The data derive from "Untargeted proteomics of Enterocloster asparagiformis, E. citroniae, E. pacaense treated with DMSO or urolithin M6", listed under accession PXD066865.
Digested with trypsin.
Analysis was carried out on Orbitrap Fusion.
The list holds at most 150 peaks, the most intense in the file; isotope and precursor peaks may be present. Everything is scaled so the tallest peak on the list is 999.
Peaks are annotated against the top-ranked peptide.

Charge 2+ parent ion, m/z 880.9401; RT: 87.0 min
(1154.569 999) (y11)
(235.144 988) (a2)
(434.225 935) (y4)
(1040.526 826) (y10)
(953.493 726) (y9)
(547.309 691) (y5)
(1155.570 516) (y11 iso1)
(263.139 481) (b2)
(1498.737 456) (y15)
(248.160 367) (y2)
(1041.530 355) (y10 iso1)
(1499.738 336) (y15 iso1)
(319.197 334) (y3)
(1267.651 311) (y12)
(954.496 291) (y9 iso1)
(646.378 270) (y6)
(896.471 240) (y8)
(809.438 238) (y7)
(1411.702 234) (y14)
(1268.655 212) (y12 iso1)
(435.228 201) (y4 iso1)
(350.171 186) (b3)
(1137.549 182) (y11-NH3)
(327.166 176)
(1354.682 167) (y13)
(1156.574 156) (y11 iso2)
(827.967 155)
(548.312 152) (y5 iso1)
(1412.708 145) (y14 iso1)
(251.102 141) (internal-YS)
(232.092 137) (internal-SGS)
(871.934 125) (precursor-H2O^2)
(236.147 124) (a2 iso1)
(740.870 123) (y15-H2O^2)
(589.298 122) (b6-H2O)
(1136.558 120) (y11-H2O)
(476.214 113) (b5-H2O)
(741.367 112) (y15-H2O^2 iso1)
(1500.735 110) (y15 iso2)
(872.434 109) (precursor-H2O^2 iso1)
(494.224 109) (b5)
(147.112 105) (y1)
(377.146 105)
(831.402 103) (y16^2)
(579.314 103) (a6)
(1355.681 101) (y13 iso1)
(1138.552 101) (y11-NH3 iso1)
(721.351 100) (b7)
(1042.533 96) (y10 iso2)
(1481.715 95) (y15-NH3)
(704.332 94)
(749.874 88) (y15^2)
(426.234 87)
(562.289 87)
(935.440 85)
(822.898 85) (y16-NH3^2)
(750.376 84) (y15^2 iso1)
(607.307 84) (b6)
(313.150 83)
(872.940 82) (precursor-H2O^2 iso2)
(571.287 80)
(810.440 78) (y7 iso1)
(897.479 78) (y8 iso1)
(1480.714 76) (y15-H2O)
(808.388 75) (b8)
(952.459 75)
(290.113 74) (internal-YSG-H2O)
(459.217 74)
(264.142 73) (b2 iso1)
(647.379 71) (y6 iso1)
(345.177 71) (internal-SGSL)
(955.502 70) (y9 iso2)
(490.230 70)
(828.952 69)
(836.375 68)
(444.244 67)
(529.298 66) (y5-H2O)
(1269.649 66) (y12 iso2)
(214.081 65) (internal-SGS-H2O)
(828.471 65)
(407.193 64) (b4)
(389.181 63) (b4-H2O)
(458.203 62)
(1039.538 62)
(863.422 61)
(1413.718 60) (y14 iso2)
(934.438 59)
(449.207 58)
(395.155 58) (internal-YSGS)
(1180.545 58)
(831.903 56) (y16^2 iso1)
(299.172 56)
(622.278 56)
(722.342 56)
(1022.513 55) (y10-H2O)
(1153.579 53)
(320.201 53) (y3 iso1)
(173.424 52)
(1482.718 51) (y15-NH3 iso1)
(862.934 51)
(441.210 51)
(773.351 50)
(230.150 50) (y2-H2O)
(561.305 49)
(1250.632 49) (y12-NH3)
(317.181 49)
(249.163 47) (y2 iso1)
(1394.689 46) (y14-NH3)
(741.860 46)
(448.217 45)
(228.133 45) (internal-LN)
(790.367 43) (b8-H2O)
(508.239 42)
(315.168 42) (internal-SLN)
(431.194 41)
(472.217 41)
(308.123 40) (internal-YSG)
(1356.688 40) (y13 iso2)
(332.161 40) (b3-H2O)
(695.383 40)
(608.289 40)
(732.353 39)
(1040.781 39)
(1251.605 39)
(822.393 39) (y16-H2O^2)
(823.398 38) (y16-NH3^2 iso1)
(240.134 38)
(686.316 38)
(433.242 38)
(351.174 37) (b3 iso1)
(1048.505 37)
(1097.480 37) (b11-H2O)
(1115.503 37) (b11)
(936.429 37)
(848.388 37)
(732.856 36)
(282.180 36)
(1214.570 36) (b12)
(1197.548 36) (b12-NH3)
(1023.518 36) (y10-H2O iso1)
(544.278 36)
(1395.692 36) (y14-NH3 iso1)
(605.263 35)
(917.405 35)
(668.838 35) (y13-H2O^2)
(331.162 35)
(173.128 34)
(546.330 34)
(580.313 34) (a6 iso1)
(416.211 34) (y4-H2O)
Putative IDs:
  VYSGSLNSGSYVLN(deam)ATK (confidence 99%)
Mods: deamidation on N14
Chemical formula: C77H121N19O28
Precursor mass error: +1.6 ppm
Matched intensity: 83%
Bonds covered: 16 of 16
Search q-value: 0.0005
Precursor neutral mass: 1759.866 Da